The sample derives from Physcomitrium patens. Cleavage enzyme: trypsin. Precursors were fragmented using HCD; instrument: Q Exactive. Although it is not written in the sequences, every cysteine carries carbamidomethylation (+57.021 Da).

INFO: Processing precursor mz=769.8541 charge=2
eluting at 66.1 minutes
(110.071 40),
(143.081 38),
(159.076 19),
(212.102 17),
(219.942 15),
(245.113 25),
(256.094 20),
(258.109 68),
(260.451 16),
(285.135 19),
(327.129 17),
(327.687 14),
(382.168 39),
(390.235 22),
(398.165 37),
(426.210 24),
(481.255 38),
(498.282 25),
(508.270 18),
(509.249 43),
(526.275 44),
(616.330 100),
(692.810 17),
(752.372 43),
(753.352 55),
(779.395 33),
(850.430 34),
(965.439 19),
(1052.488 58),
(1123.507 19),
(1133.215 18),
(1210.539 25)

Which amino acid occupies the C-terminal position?
That is lysine (K).

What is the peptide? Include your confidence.
AADASASDAYPEGSVK - 0.99

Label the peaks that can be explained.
{"143.08": "b2", "159.08": "int AS", "258.11": "b3", "390.24": "y4", "398.17": "b5-18", "616.33": "y6", "779.40": "y7", "850.43": "y8", "1052.49": "y10"}

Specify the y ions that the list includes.
y4, y6, y7, y8 and y10.

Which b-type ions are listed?
b2 and b3.

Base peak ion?
Ion: y6. m/z: 616.330. Corresponds to the last 6 residues (PEGSVK), charge 1+.

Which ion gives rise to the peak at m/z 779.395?
The ion y7 accounts for m/z 779.395: the last 7 residues (YPEGSVK), charge 1+.